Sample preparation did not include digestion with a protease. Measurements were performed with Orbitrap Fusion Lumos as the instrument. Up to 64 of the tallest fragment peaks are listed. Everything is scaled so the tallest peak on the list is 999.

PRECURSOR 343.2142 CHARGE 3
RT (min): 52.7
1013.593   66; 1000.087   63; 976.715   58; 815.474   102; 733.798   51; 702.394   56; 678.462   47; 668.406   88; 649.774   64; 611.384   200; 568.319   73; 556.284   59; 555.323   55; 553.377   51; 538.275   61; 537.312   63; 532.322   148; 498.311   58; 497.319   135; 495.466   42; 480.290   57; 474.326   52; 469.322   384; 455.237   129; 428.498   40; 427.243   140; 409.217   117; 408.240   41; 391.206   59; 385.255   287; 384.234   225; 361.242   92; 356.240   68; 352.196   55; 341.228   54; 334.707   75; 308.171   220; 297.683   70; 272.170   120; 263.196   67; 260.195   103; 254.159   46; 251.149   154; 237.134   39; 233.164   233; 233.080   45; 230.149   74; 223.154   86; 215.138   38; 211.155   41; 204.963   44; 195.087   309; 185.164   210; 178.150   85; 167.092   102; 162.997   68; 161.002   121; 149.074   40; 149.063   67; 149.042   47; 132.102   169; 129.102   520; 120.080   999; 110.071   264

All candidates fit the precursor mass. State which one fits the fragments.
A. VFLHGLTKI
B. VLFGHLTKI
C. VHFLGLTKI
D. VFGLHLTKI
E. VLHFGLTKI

Pick B, VLFGHLTKI. Match counts for b and y ions: 6 for A, 9 for B, 5 for C, 5 for D and 6 for E.

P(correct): 99%
Interpreted peaks:
110.071,H immonium
120.080,F immonium
132.102,y1
185.164,a2
260.195,y2
297.683,y5-NH3++
308.171,int(GHL)
334.707,y6++
352.196,int(HLT)
361.242,y3
408.240,y7++
409.217,int(GHLT)
455.237,int(LFGH)
474.326,y4
480.290,int(HLTK)
611.384,y5
668.406,y6
815.474,y7